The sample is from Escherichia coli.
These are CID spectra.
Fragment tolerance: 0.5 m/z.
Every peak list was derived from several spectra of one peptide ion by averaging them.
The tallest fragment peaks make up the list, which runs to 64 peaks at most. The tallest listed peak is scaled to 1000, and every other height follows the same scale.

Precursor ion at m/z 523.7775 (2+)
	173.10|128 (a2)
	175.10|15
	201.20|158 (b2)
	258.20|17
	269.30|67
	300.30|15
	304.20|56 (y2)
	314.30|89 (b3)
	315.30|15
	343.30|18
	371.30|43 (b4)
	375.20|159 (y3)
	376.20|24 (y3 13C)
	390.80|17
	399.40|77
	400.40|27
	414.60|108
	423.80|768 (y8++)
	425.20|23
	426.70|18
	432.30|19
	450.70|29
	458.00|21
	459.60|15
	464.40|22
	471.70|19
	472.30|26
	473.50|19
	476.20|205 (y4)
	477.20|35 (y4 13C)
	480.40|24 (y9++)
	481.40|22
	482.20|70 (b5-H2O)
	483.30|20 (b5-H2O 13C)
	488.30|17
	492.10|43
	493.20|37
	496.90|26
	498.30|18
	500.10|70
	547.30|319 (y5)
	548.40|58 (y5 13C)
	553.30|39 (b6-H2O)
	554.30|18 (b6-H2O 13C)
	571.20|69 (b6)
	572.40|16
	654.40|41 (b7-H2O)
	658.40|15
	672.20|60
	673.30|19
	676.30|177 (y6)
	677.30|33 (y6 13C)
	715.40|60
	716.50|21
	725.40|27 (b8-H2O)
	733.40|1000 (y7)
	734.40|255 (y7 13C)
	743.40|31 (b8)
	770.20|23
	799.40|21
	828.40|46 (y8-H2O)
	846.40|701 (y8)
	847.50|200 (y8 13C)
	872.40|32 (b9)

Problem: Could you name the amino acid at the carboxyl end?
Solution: Arginine, i.e. R.

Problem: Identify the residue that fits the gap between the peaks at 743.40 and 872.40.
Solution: Difference 129.00, in line with glutamate (E) (residue mass 129.04).

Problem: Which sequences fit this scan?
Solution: SLIGEATAER
Estimated probability: 0.99

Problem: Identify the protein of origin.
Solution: Cell shape-determining protein MreB (mreB, P0A9X4), residues 208 to 217.

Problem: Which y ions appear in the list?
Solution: y2, y3, y4, y5, y6, y7, y8 and y9.